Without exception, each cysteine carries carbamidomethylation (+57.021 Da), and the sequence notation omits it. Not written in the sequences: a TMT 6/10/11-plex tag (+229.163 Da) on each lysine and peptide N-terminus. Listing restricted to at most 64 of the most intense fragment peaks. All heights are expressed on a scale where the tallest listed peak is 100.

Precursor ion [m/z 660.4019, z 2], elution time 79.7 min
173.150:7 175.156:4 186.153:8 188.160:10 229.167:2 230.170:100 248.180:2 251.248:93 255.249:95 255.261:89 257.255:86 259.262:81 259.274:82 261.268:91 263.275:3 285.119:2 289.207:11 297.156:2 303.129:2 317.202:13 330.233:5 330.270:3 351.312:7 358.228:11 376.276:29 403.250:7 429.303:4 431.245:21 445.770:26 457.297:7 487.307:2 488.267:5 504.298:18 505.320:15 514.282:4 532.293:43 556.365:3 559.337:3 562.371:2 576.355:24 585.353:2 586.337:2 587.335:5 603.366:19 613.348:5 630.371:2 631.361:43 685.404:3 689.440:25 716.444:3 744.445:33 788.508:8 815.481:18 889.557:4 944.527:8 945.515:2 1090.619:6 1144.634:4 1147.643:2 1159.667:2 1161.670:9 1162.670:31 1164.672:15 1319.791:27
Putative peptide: SNTVLAEK
P(correct): 99%
Not ruled out: n/a
Molecular formula: C52[13C]8H104N12[15N]2O18
Monoisotopic mass: 1318.7862 Da
Explained intensity: 37%
Cleavages seen: 7 of 7
Measured neutral mass: 1318.789 Da
Residues whose order the peaks leave open: none
Fragment annotation:
ion	m/z
tag ion	230.170
b4	631.361
b3	532.293
b5	744.445
y1	376.276
p	1319.791
y4	689.440
y3	576.355
b2	431.245
a4	603.366
a3	504.298
b6	815.481
y2	505.320
b1	317.202
a1	289.207
y5	788.508
b7	944.527
a2	403.250
b4-H2O	613.348
b3-H2O	514.282
y6	889.557
y2-H2O	487.307

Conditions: Taxon: Mytilus galloprovincialis. The peptides result from digestion with trypsin. The data come from LTQ Orbitrap Elite.